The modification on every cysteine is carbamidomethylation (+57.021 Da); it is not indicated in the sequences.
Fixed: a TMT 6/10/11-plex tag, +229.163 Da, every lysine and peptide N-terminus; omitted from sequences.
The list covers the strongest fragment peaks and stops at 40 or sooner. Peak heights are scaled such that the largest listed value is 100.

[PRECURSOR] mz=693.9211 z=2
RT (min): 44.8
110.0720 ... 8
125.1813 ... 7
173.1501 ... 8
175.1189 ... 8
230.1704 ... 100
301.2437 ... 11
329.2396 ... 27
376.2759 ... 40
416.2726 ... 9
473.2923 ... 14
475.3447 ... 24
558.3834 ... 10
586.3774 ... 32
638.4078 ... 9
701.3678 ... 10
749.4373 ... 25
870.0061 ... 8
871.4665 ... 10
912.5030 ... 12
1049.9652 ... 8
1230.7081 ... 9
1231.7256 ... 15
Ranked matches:
  VSGLYYVK	0.99
Calculated monoisotopic mass: 1385.8324 Da | Matched intensity: 77% | Bond coverage: 7 of 7 | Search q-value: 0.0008 | Protein: Fgg protein (fgg, Q7ZVG7) | Species: Danio rerio | Precursor neutral mass: 1385.828 Da | Order taken from the database: none
Marked peaks: whole tag 230.1704, a1+ 301.2437, b1+ 329.2396, y1+ 376.2759, b2+ 416.2726, b3+ 473.2923, y2+ 475.3447, a4+ 558.3834, b4+ 586.3774, y3+ 638.4078, b5+ 749.4373, b6+ 912.5030

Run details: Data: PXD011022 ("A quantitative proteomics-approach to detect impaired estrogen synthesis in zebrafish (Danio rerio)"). Sample: Danio rerio. The sample: material: liver; time: 21 days exposure. The proteins had been digested by trypsin. Recorded on Q Exactive.